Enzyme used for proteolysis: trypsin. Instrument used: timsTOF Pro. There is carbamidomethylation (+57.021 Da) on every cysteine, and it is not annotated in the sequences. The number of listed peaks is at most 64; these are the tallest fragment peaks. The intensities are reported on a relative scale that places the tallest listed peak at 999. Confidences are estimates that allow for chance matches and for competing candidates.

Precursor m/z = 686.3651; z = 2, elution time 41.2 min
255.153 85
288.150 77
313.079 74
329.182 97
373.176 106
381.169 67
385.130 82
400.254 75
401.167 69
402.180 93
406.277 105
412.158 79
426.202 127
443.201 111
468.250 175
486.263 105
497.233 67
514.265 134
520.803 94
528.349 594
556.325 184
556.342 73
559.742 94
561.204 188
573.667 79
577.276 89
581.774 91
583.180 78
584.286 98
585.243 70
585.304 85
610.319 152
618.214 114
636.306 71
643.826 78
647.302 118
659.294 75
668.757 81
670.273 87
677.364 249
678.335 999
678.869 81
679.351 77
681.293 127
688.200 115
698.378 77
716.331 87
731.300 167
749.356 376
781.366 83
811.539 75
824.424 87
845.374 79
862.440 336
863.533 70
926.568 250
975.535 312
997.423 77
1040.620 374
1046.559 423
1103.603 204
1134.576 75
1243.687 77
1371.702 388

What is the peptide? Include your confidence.
- EMANN[+0.9840]GLIPGVKK (99%)

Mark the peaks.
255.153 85 ?
288.150 77 ?
313.079 74 ?
329.182 97 ?
373.176 106 ?
381.169 67 ?
385.130 82 ?
400.254 75 ?
401.167 69 ?
402.180 93 ?
406.277 105 y8++
412.158 79 ?
426.202 127 ?
443.201 111 ?
468.250 175 ?
486.263 105 ?
497.233 67 ?
514.265 134 ?
520.803 94 y10++
528.349 594 y5
556.325 184 y11++
556.342 73 ?
559.742 94 ?
561.204 188 b5
573.667 79 ?
577.276 89 ?
581.774 91 ?
583.180 78 ?
584.286 98 ?
585.243 70 ?
585.304 85 ?
610.319 152 ?
618.214 114 b6
636.306 71 ?
643.826 78 ?
647.302 118 ?
659.294 75 ?
668.757 81 ?
670.273 87 ?
677.364 249 prec-H2O++
678.335 999 ?
678.869 81 ?
679.351 77 ?
681.293 127 ?
688.200 115 ?
698.378 77 ?
716.331 87 ?
731.300 167 b7
749.356 376 ?
781.366 83 ?
811.539 75 y8
824.424 87 ?
845.374 79 ?
862.440 336 ?
863.533 70 ?
926.568 250 y9
975.535 312 ?
997.423 77 ?
1040.620 374 y10
1046.559 423 ?
1103.603 204 ?
1134.576 75 ?
1243.687 77 ?
1371.702 388 ?

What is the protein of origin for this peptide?
Small ribosomal subunit protein uS14 (rpsN, A5FN08), residues 74 to 86.

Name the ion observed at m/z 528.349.
m/z 528.349 is assigned as y5, that is, the last 5 residues (PGVKK), charge 1+.

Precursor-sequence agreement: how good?
The theoretical m/z is 686.3687, which gives an error of -5.2 ppm.

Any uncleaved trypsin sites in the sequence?
Number missed: 1, directly after K12.